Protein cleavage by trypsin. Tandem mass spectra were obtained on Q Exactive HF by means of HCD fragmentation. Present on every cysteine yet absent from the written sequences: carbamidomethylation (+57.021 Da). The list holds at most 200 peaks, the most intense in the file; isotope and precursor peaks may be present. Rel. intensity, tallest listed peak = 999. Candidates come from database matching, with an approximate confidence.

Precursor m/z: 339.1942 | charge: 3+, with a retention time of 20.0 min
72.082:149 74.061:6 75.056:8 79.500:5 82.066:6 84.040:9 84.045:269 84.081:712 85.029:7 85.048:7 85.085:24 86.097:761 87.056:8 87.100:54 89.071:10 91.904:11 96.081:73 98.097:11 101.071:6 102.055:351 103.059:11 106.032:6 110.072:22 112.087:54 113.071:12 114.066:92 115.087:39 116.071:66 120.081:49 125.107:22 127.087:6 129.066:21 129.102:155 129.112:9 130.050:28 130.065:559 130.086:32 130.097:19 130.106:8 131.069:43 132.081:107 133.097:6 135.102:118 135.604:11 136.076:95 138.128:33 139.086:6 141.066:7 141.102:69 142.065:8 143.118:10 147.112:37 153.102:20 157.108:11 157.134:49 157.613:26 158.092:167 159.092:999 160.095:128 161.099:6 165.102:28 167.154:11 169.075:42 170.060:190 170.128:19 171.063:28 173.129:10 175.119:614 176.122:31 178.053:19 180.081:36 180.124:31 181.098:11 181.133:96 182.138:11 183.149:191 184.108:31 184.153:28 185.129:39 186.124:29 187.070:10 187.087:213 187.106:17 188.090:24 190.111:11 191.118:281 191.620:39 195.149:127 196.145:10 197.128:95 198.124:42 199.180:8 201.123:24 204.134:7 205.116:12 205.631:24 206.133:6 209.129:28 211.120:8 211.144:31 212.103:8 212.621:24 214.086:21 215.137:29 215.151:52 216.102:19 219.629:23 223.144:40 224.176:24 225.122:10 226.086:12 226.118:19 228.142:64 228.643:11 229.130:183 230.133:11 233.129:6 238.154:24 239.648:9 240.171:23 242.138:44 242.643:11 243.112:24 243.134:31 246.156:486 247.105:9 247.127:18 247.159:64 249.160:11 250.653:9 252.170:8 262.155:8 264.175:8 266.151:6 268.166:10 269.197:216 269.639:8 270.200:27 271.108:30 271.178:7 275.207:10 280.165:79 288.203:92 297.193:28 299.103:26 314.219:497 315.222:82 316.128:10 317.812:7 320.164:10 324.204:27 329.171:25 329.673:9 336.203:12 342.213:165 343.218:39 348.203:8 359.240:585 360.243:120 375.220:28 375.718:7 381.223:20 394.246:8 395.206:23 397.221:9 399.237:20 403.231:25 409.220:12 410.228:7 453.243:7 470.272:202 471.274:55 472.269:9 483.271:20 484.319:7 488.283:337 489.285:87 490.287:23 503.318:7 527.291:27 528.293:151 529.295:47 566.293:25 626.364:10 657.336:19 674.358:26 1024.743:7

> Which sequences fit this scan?
TIQQWLAR 0.85

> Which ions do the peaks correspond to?
175.119 (y1), 246.156 (y2), 359.240 (y3), 180.124 (y3(2+)), 215.137 (b2), 657.336 (b5), 157.108 (y1-H2O), 158.092 (y1-NH3), 229.130 (y2-NH3), 342.213 (y3-NH3), 528.293 (y4-NH3), 197.128 (b2-H2O), 453.243 (b4-H2O), 74.061 (a1), 84.045 (immonium Q-NH3), 86.097 (immonium L/I), 101.071 (immonium Q), 112.087 (immonium R-NH3), 129.112 (immonium R), 159.092 (immonium W), 85.048 (immonium Q-NH3 M+1), 87.100 (immonium L/I M+1), 160.095 (immonium W M+1), 161.099 (immonium W M+2), 176.122 (y1 M+1), 230.133 (y2-NH3 M+1), 247.159 (y2 M+1), 343.218 (y3-NH3 M+1), 360.243 (y3 M+1), 529.295 (y4-NH3 M+1)

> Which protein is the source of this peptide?
BMP/retinoic acid-inducible neural-specific protein 1 (BRINP1, O60477), residues 383 to 390.